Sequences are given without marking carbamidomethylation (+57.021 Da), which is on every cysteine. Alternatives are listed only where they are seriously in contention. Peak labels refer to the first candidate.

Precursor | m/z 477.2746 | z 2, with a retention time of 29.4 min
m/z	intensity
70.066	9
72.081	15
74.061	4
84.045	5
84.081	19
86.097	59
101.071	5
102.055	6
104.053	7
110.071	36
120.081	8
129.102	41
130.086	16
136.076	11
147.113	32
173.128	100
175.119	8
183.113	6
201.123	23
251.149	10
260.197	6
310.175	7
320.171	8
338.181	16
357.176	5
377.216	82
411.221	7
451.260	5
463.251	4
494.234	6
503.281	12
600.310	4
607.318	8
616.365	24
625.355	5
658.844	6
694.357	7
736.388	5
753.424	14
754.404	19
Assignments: 173.128 is a2; 377.216 is y6²⁺; 86.097 is imm L/I; 129.102 is y1-H2O; 110.071 is imm H; 147.113 is y1; 616.365 is y5; 201.123 is b2; 84.081 is imm K-NH3; 338.181 is b3; 130.086 is y1-NH3; 753.424 is y6; 503.281 is y4; 251.149 is LH internal; 320.171 is b3-H2O; 694.357 is b6; 183.113 is b2-H2O; 494.234 is HLEN internal; 102.055 is imm E; 260.197 is y2; 357.176 is LEN internal; 84.045 is imm E-H2O
Putative peptide: SLHLENIK
Conf.: confident, 99%
Modified residues: none; Mass error: +0.5 ppm; Share of listed intensity explained: 79%; Backbone bonds with an ion: 5 of 7; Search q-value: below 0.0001; Source protein: Cytosolic purine 5'-nucleotidase (100121482, A0A7M7M201); Position in protein: 106-113; Residues the ladder does not order: S1-L2, E5-N6

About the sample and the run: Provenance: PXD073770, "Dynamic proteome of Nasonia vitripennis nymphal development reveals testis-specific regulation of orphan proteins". The sample was sourced from Nasonia vitripennis. Digested with trypsin. What were the spectra measured on? Q Exactive HF.